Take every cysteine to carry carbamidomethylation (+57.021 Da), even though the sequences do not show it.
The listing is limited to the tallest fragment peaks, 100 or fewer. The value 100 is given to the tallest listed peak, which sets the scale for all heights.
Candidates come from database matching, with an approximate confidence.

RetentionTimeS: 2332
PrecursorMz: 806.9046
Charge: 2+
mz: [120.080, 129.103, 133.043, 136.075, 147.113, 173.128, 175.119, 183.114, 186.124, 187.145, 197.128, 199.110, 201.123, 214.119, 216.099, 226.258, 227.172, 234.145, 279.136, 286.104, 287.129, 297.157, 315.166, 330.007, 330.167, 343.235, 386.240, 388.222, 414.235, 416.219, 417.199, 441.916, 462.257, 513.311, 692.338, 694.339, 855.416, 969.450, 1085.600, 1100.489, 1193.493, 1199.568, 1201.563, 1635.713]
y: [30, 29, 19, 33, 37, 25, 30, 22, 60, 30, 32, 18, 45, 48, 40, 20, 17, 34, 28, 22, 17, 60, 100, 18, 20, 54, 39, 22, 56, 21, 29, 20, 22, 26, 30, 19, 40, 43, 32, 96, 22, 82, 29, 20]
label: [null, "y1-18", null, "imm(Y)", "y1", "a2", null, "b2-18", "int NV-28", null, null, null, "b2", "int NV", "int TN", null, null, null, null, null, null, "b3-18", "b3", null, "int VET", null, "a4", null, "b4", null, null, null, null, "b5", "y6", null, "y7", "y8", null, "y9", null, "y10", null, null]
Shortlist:
#1 VTNVVMNYSEVETK - 99%
Calculated mass: 1611.7814 Da; Explained intensity: 61%; Backbone bonds with an ion: 8 of 13; Order taken from the database: V1-T2, S9-T13

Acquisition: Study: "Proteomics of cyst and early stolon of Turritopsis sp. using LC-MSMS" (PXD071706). Conditions of this sample: organism: Turritopsis sp; material: cyst; treatment: mechanical injury. Cleaved with trypsin. Run on LTQ Orbitrap, fragmented with HCD.